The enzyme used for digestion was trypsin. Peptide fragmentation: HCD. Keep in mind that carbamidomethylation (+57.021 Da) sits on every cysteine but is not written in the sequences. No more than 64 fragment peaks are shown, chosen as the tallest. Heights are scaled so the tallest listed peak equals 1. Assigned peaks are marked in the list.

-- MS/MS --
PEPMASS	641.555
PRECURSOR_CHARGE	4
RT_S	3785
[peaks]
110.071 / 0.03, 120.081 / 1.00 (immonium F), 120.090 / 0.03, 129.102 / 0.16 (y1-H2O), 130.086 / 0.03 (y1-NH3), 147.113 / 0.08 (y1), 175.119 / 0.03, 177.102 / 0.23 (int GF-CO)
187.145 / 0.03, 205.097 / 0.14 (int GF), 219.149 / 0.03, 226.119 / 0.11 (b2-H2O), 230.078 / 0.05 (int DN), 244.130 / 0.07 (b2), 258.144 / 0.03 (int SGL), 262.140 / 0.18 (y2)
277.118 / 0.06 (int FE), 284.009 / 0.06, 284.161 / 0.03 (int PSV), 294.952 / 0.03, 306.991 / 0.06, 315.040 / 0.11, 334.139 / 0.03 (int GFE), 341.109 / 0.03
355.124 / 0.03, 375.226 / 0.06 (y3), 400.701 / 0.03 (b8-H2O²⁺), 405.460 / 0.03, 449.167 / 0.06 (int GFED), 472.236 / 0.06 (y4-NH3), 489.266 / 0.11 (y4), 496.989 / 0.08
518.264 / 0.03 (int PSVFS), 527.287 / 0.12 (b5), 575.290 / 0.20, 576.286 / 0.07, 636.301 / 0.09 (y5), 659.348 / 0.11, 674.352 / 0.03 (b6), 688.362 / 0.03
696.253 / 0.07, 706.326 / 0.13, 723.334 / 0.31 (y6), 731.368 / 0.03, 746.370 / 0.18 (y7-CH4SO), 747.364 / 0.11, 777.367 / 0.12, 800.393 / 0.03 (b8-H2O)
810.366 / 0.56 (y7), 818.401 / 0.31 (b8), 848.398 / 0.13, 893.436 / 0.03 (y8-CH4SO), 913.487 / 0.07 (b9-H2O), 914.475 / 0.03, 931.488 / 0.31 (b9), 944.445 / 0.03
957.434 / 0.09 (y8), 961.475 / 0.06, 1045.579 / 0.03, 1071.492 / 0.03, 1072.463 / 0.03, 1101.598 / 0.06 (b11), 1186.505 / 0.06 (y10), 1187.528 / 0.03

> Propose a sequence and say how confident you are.
#1 DKPSVFSGLLGFEDNFSSM(+15.99)NLDK - confident, 99%

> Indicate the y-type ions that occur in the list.
y1, y2, y3, y4, y5, y6, y7, y8 and y10.

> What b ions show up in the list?
b2, b5, b6, b8, b9 and b11.